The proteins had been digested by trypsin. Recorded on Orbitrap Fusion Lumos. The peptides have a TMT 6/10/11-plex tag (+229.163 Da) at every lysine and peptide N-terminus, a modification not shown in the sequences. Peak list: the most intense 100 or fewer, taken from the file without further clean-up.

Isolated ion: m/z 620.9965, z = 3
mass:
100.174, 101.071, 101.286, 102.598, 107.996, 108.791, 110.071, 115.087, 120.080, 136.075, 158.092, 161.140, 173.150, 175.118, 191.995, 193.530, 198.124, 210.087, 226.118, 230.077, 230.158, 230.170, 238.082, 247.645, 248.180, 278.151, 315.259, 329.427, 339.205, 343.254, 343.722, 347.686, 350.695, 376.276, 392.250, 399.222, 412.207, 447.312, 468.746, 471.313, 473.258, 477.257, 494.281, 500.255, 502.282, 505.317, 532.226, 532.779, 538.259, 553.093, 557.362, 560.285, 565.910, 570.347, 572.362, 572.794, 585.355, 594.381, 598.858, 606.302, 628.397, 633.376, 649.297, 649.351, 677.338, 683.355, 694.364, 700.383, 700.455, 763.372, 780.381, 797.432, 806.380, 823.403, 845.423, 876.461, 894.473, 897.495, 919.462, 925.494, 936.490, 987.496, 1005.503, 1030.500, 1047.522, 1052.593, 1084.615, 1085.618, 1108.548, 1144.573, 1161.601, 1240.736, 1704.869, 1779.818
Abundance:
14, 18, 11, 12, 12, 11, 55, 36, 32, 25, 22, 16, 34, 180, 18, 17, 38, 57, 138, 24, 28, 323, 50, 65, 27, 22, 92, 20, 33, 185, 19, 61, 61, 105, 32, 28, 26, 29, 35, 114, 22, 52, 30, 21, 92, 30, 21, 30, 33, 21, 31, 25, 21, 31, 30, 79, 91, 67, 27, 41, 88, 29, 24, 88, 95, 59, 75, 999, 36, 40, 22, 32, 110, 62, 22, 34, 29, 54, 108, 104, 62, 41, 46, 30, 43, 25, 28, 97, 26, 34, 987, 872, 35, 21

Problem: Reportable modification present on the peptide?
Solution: Modifications to report: none.

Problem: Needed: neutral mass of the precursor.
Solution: 1859.968 Da [(m/z − 1.00728) × 3].

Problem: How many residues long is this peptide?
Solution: It contains 13 residues.

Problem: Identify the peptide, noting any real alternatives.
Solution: LQNDPQLEAEYRR
Match probability: 99%

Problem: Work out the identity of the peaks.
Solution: 700.383 b(4)+; 1161.601 y(9)+; 230.170 cleaved tag; 343.254 b(1)+; 175.118 y(1)+; 226.118 int(PQ); 471.313 b(2)+; 806.380 y(6)-NH3+; 919.462 y(7)-NH3+; 925.494 b(6)+; 677.338 y(5)-NH3+; 315.259 a(1)+; 585.355 b(3)+; 572.794 y(9)-NH3++; 694.364 y(5)+; 247.645 y(3)++; 936.490 y(7)+; 823.403 y(6)+; 347.686 y(5)++; 683.355 b(4)-NH3+; 897.495 a(6)+; 477.257 y(3)-NH3+; 1047.522 y(8)-NH3+; 606.302 y(4)-NH3+; 198.124 int(PQ-CO); 468.746 y(7)++; 1144.573 y(9)-NH3+; 339.205 int(PQL); 797.432 b(5)+; 557.362 a(3)+; 494.281 y(3)+; 532.779 y(8)++; 412.207 y(6)++; 136.075 imm Y; 230.077 int(ND); 158.092 y(1)-NH3+; 101.071 imm Q

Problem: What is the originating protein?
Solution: Periplakin (PPL, A0A8I3P0I4), residues 1068 to 1080 (other genes whose proteins hold it: 5).